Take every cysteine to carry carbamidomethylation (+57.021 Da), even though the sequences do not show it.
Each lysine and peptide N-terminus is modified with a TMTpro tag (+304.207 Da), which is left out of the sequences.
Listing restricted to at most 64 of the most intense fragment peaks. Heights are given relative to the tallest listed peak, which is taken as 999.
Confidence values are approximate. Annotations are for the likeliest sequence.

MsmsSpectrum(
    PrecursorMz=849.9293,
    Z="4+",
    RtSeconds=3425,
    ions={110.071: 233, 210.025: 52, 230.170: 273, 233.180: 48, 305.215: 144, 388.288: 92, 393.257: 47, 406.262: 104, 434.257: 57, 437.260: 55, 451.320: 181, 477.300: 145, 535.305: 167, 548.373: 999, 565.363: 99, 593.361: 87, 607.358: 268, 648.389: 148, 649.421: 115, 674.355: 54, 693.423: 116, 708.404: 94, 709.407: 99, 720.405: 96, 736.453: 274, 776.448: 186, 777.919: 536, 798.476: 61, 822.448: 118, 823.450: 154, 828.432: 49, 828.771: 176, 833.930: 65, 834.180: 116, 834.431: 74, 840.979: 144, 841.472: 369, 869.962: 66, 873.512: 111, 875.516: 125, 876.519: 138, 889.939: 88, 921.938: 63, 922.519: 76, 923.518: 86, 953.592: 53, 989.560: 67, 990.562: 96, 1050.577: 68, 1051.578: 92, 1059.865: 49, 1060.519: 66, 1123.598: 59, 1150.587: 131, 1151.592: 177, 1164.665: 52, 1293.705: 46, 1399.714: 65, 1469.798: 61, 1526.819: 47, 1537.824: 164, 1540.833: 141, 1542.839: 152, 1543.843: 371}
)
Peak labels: 451.320 is y1, 548.373 is y2, 649.421 is y3, 736.453 is y4, 873.512 is y5, 437.260 is y5^2, 921.938 is y13^2, 434.257 is b1, 953.592 is b3, 477.300 is b3^2, 607.358 is b5^2, 720.405 is b7^2, 777.919 is b8^2, 869.962 is b10^2, 889.939 is y13-64^2, 406.262 is a1, 833.930 is parent-64^4, 693.423 is internal KPY, 110.071 is immonium H, 305.215 is intact tag, 834.180 is parent-64^4 isotope, 834.431 is parent-64^4 2nd isotope
Putative IDs:
* ESKPYPEDPSCTM[Oxidation]TEFHSTPK (secure)
Modifications: oxidation on M13; Elemental formula: C130[13C]21H233N29[15N]6O48S2; Calculated monoisotopic mass: 3395.6835 Da; Mass error: +1.3 ppm; Matched intensity: 45%; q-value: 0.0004; Protein: Aminopeptidase N (Anpep, P97449); Location: 253-273; Taxon: Mus musculus; Neutral mass: 3395.688 Da
Another precursor seems to contribute: TEIQVNCPK/2 at m/z 848.98, with 535.305 is b2, 648.389 is b3, 708.404 is y3, 776.448 is b4, 822.448 is y4, 875.516 is b5, 989.560 is b6

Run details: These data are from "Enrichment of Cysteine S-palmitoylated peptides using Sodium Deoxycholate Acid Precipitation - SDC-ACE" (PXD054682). Species in the dataset: Acyrthosiphon pisum and Mus musculus. Experimental condition: material: tissue membrane protein fraction (pooled TMT mix of six tissues); tmt channels: kidney, heart, brain, liver, brown adipose tissue, white adipose tissue (2 replicates each), tissue mixture; extract: SDC-ACE enriched de-palmitoylated peptides; method: TMTpro labelling, high pH RP fractionation, Orbitrap Exploris 480, HCD; fraction: high pH fraction 04. Protein digestion was performed with trypsin. Note that fragmentation was by HCD.